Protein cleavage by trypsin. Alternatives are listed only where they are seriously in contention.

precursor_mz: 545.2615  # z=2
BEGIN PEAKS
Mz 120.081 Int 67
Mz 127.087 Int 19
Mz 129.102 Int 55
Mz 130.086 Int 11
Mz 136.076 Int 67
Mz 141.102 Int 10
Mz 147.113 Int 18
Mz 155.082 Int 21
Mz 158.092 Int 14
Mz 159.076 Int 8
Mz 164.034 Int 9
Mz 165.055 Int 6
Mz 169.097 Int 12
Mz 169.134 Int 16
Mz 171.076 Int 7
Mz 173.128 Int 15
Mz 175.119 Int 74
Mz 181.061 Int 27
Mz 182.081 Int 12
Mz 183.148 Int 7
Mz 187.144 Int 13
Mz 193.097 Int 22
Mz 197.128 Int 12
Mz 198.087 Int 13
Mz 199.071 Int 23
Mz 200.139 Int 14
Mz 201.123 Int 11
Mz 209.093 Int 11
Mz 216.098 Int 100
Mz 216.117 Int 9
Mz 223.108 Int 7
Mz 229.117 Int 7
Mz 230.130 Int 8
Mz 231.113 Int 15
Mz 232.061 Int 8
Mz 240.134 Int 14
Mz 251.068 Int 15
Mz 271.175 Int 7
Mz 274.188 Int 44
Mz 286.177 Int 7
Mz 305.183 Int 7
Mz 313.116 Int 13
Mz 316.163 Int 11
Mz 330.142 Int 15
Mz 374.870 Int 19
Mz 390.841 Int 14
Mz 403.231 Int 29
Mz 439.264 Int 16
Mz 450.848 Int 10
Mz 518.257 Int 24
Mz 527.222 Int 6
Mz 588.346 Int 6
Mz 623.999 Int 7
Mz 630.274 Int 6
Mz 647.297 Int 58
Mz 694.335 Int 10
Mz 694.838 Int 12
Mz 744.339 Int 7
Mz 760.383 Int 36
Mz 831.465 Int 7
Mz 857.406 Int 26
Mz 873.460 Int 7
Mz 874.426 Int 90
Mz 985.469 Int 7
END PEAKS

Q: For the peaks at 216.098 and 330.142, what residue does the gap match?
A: Gap of 114.044 observed, consistent with residue mass 114.043 for asparagine (N).

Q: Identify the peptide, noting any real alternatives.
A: SQNIEDEVR
Conf.: almost certain

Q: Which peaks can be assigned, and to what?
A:
b2 216.098
y7 874.426
y1 175.119
y5 647.297
y2 274.188
y6 760.383
y3 403.231
y7-NH3 857.406
y4 518.257
b2-NH3 199.071
b3 330.142
y1-NH3 158.092
b3-NH3 313.116
b2-H2O 198.087
int(EV-CO) 201.123
int(EV) 229.117
y5-NH3 630.274

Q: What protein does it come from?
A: C-1-tetrahydrofolate synthase, cytoplasmic (PTSG_09498, F2UL65, Salpingoeca rosetta), residues 198 to 206.

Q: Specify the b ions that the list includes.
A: b2 and b3.

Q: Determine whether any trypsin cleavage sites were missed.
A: Zero missed sites.